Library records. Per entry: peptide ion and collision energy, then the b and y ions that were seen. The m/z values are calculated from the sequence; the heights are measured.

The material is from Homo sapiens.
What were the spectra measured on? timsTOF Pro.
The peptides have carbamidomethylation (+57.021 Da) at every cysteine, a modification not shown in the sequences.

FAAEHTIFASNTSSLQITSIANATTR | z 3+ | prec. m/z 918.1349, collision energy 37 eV
219.11(0.11) (b2)
276.17(0.08) (y2)
377.21(0.20) (y3)
419.19(0.04) (b4)
448.25(0.07) (y4)
459.23(0.06) (b8^2)
467.75(0.12) (y9^2)
524.29(0.08) (y10^2)
538.26(0.12) (b10^2)
556.25(0.08) (b5)
562.29(0.28) (y5)
588.32(0.12) (y11^2)
595.29(0.10) (b11^2)
633.33(0.76) (y6)
644.86(0.13) (y12^2)
645.81(0.16) (b12^2)
657.30(0.07) (b6)
688.38(0.06) (y13^2)
689.33(0.14) (b13^2)
731.90(0.11) (y14^2)
732.84(0.17) (b14^2)
746.42(0.29) (y7)
770.38(0.28) (b7)
782.42(0.10) (y15^2)
789.38(0.21) (b15^2)
833.45(1.00) (y8)
839.44(0.11) (y16^2)
853.41(0.48) (b16^2)
909.95(0.37) (b17^2)
917.45(0.12) (b8)
918.48(0.14) (y18^2)
934.50(0.30) (y9)
960.48(0.28) (b18^2)
988.49(0.30) (b9)
992.01(0.08) (y19^2)
1003.99(0.09) (b19^2)
1047.58(0.63) (y10)
1048.55(0.08) (y20^2)
1060.54(0.09) (b20^2)
1075.52(0.16) (b10)
1096.06(0.20) (b21^2)
1099.08(0.12) (y21^2)
1153.08(0.11) (b22^2)
1167.61(0.06) (y22^2)
1175.64(0.37) (y11)
1188.60(0.13) (b23^2)
1189.56(0.07) (b11)
1288.72(0.04) (y12)
1290.61(0.07) (b12)
1375.75(0.10) (y13)
1377.64(0.07) (b13)
1462.79(0.01) (y14)
1464.68(0.05) (b14)
1577.76(0.04) (b15)

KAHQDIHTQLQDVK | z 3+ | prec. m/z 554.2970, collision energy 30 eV
337.20(0.55) (b3)
361.21(0.37) (y3)
530.27(0.49) (b9^2)
541.30(0.62) (y9^2)
580.28(0.45) (b5)
586.81(0.72) (b10^2)
602.35(0.44) (y5)
662.85(0.62) (y11^2)
693.37(0.29) (b6)
708.35(1.00) (b12^2)
730.41(0.28) (y6)
830.43(0.23) (b7)
831.46(0.48) (y7)
931.47(0.18) (b8)
1081.60(0.26) (y9)
1324.69(0.25) (y11)

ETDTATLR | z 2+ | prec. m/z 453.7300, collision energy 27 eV
288.20(0.22) (y2)
389.25(0.50) (y3)
460.29(0.59) (y4)
561.34(0.66) (y5)
676.36(1.00) (y6)
777.41(0.54) (y7)

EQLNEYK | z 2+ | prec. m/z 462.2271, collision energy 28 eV
310.18(1.00) (y2)
439.22(0.77) (y3)
553.26(0.55) (y4)
666.35(0.61) (y5)
794.40(0.49) (y6)

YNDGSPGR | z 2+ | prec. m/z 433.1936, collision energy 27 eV
329.19(0.46) (y3)
393.14(0.29) (b3)
416.23(0.25) (y4)
473.25(1.00) (y5)
588.27(0.44) (y6)
702.32(0.43) (y7)

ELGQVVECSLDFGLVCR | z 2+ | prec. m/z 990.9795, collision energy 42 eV
335.15(0.60) (y2)
428.21(1.00) (b4)
434.22(0.98) (y3)
527.28(0.71) (b5)
604.32(0.50) (y5)
626.35(0.24) (b6)
751.39(0.62) (y6)
755.39(0.43) (b7)
866.42(0.73) (y7)
915.42(0.50) (b8)
979.50(0.74) (y8)
1066.54(0.79) (y9)
1115.54(0.28) (b10)
1226.57(0.57) (y10)
1355.61(0.70) (y11)
1454.68(0.15) (y12)

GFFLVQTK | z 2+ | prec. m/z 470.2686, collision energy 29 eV
352.17(1.00) (b3)
376.22(0.57) (y3)
475.29(0.89) (y4)
588.37(0.58) (y5)
735.44(0.59) (y6)

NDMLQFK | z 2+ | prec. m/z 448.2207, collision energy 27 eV
294.18(0.40) (y2)
361.12(1.00) (b3)
422.24(0.93) (y3)
535.32(0.89) (y4)
666.36(0.53) (y5)
749.33(0.05) (b6)
781.39(0.34) (y6)

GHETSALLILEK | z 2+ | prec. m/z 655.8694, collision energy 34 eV
276.16(0.55) (y2)
324.13(0.76) (b3)
389.24(0.72) (y3)
425.18(0.29) (b4)
502.32(0.42) (y4)
583.25(0.74) (b6)
615.41(1.00) (y5)
696.33(0.87) (b7)
728.49(0.36) (y6)
799.53(0.40) (y7)
809.42(0.69) (b8)
886.56(0.29) (y8)
922.50(0.52) (b9)
987.61(0.64) (y9)
1116.65(0.31) (y10)